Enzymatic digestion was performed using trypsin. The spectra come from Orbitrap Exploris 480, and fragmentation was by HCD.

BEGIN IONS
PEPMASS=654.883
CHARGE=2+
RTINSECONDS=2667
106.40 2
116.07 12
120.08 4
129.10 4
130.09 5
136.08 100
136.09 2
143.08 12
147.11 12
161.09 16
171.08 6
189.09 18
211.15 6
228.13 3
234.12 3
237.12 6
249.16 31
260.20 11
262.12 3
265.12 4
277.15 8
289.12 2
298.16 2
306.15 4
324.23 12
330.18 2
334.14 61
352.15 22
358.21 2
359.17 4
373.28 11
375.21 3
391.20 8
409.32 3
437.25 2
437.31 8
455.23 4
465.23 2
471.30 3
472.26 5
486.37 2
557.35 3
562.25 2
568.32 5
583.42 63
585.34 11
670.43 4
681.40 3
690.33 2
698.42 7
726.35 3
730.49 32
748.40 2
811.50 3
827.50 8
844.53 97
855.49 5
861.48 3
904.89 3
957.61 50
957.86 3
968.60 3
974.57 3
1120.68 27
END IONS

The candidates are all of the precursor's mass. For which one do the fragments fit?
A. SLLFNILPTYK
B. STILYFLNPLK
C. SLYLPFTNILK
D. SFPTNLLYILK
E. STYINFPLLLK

The answer is E, STYINFPLLLK. The b and y ions that match come to 1 for A, 5 for B, 3 for C, 3 for D and 13 for E.

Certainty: firm
Annotation:
136.08,Y immonium
844.53,y7+
583.42,y5+
334.14,b3-H2O+
957.61,y8+
730.49,y6+
249.16,internal YI-CO
1120.68,y9+
352.15,b3+
189.09,b2+
161.09,a2+
324.23,internal PLL
147.11,y1+
373.28,y3+
260.20,y2+
277.15,internal YI
437.31,internal PLLL
827.50,y7-NH3+
391.20,internal YIN
237.12,internal TY-CO
171.08,b2-H2O+
211.15,internal PL
130.09,y1-NH3+
472.26,internal INFP
129.10,y1-H2O+
265.12,internal TY
120.08,F immonium
359.17,internal NFP
234.12,internal NF-CO
471.30,internal FPLL
228.13,internal IN
262.12,internal NF
726.35,b6+
375.21,internal INF
486.37,y4+
562.25,b5-NH3+
358.21,internal FPL
465.23,b4+